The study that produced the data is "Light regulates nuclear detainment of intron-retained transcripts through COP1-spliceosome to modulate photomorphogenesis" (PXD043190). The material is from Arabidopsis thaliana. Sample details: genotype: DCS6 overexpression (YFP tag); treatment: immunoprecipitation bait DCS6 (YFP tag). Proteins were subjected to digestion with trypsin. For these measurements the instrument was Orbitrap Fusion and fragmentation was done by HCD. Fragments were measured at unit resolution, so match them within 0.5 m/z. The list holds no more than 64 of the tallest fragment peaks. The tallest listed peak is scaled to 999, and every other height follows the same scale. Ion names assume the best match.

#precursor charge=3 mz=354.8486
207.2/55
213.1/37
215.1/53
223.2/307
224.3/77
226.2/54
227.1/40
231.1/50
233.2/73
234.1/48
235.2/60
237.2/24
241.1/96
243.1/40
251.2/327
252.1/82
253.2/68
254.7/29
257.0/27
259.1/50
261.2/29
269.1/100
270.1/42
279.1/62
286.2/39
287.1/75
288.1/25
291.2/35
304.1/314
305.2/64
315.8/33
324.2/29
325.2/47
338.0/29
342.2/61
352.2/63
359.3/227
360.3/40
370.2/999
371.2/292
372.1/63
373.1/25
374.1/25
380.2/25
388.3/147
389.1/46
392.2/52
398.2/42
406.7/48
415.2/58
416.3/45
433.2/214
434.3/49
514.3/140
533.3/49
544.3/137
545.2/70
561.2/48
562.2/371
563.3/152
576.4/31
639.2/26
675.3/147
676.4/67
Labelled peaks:
370.2,b_3-H2O
562.2,y_4
251.2,b_2 or b_4^2
304.1,y_2
223.2,a_2
371.2,b_3-H2O M+1
433.2,y_3
563.3,y_4 M+1
388.3,b_3
675.3,y_5
676.4,y_5 M+1
415.2,y_3-H2O
434.3,y_3 M+1
389.1,b_3 M+1
286.2,y_2-H2O
Candidate sequences:
1) HIHLEEER, 99%
Error: -1.3 ppm
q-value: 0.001
Neutral mass: 1061.524 Da
Stretches of unproven order: H1-H3, E7-R8